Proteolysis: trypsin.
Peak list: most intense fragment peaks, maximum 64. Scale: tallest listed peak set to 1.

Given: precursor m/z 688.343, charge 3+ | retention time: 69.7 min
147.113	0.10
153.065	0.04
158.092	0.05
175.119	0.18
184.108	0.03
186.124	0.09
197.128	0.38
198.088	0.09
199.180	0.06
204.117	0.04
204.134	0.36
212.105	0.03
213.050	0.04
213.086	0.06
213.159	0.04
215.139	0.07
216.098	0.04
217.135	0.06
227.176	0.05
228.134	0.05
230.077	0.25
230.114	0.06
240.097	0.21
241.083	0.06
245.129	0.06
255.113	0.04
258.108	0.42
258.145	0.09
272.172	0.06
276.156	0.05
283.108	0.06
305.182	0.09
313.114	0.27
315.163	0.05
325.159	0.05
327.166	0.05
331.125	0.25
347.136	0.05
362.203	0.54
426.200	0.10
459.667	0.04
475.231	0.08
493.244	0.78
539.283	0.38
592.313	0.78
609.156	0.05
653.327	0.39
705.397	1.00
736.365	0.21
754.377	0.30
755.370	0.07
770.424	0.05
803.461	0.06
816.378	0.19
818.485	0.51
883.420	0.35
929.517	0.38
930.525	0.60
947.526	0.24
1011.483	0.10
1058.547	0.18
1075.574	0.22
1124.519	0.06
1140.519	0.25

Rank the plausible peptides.
1. IMDGNINTEQEILVMGTGK [99%]

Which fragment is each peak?
147.11 is y1 | 204.13 is y2 | 305.18 is y3 | 362.20 is y4 | 493.24 is y5 | 592.31 is y6 | 705.40 is y7 | 818.49 is y8 | 947.53 is y9 | 1075.57 is y10 | 245.13 is b2 | 186.12 is y2-H2O | 475.23 is y5-H2O | 929.52 is y9-H2O | 1058.55 is y10-NH3 | 217.14 is a2 | 198.09 is internal-NT-H2O | 199.18 is internal-IL-CO | 213.16 is internal-LV | 216.10 is internal-NT | 227.18 is internal-IL | 228.13 is internal-NI | 230.11 is internal-EQ-CO | 240.10 is internal-EQ-H2O | 258.11 is internal-EQ | 347.14 is internal-MGTG

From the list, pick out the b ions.
b2.

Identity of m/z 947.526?
The peak at m/z 947.526 comes from y9, that is, the last 9 residues (EILVMGTGK), charge 1+.

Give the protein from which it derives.
Elongation factor 4 (lepA, A0AAW8XC87, Helicobacter pylori), residues 211 to 229.

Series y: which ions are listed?
y1, y2, y3, y4, y5, y6, y7, y8, y9 and y10.